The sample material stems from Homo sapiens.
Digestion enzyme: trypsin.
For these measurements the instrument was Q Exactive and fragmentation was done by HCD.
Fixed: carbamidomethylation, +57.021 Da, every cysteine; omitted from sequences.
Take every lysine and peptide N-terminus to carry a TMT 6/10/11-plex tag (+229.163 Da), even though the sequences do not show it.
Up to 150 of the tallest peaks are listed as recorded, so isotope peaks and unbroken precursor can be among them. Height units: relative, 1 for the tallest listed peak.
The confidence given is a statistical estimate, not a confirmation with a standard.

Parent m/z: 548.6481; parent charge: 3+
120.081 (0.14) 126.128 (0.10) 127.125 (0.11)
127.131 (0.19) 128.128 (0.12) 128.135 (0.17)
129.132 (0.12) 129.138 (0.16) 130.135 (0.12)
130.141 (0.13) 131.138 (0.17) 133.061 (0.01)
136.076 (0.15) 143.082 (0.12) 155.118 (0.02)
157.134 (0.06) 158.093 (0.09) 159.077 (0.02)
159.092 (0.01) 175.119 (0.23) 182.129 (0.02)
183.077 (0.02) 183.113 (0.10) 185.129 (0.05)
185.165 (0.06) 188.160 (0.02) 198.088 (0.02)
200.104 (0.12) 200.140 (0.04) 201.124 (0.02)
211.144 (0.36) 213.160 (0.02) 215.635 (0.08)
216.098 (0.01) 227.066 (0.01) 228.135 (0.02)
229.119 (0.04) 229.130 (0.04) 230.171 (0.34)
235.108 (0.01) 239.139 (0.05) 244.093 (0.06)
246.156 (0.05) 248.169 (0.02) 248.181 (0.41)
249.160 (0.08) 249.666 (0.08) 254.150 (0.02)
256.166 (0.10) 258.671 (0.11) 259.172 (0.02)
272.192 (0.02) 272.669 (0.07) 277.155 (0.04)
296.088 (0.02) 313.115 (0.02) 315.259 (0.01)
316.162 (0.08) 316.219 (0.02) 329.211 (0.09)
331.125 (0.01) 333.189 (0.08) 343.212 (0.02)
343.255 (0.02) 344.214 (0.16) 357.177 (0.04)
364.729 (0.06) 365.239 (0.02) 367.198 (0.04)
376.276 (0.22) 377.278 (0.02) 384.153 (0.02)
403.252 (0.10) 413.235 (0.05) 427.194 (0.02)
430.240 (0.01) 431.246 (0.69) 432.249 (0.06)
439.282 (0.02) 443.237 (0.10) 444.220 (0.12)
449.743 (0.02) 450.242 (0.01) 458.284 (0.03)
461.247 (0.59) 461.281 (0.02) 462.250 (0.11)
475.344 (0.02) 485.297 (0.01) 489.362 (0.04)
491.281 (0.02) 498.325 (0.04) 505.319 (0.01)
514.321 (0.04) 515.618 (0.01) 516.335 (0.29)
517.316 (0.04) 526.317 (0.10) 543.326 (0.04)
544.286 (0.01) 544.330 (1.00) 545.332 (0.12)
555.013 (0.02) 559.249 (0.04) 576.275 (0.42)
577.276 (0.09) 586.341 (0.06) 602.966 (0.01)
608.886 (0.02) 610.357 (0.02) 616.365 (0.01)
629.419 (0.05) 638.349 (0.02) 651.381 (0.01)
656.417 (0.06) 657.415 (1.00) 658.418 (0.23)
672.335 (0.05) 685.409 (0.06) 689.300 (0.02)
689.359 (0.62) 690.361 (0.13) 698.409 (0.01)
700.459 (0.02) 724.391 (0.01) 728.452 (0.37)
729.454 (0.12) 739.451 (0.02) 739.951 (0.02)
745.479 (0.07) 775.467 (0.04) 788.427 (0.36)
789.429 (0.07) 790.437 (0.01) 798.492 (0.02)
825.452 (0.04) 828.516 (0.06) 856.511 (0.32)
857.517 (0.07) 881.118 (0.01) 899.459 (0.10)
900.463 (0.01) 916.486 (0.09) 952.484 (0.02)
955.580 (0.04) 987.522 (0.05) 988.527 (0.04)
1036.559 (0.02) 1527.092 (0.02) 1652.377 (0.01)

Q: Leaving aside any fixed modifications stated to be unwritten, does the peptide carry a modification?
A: None to report.

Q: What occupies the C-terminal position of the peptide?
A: It is arginine (R).

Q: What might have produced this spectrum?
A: NSILAQVLDQSAR - high, 99%

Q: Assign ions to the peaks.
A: 175.119: y1 +R, 246.156: y2 +A, 333.189: y3 +S, 461.247: y4 +Q, 576.275: y5 +D, 689.359: y6 +L, 788.427: y7 +V, 916.486: y8 +Q, 987.522: y9 +A, 344.214: b1 +N, 431.246: b2 +S, 544.330: b3 +I, 657.415: b4 +L, 728.452: b5 +A, 856.511: b6 +Q, 955.580: b7 +V, 158.093: y1-NH3, 229.130: y2-NH3, 316.162: y3-NH3, 443.237: y4-H2O, 444.220: y4-NH3, 559.249: y5-NH3, 672.335: y6-NH3, 899.459: y8-NH3, 449.743: y8-H2O++, 413.235: b2-H2O, 526.317: b3-H2O, 316.219: a1, 403.252: a2, 516.335: a3, 629.419: a4, 700.459: a5, 828.516: a6, 157.134: int(LA-CO), 159.077: int(SA), 183.113: int(SI-H2O), 185.129: int(LA), 185.165: int(VL-CO), 198.088: int(QS-H2O), 200.104: int(AQ), 200.140: int(QV-CO), 201.124: int(SI), 213.160: int(VL), 216.098: int(QS), 228.135: int(QV), 229.119: int(LD), 244.093: int(DQ), 313.115: int(DQS-H2O), 331.125: int(DQS), 357.177: int(LDQ), 230.171: intact tag, 126.128: tag reporter, 127.125: tag reporter, 127.131: tag reporter, 128.128: tag reporter, 128.135: tag reporter, 129.132: tag reporter, 129.138: tag reporter, 130.135: tag reporter, 130.141: tag reporter, 131.138: tag reporter, 432.249: b2 isotope, 450.242: y8-H2O++ isotope, 462.250: y4 isotope, 545.332: b3 isotope, 577.276: y5 isotope, 658.418: b4 isotope, 690.361: y6 isotope, 729.454: b5 isotope, 789.429: y7 isotope, 790.437: y7 2nd isotope, 857.517: b6 isotope, 900.463: y8-NH3 isotope, 988.527: y9 isotope

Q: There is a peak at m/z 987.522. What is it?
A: The identity of the m/z 987.522 peak is y9: the last 9 residues (AQVLDQSAR), charge 1+.

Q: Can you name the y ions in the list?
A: y1, y2, y3, y4, y5, y6, y7, y8 and y9.

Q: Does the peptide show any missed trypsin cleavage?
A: No missed sites.

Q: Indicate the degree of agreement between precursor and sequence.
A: Error in ppm: +1.2 (calculated m/z 548.6475).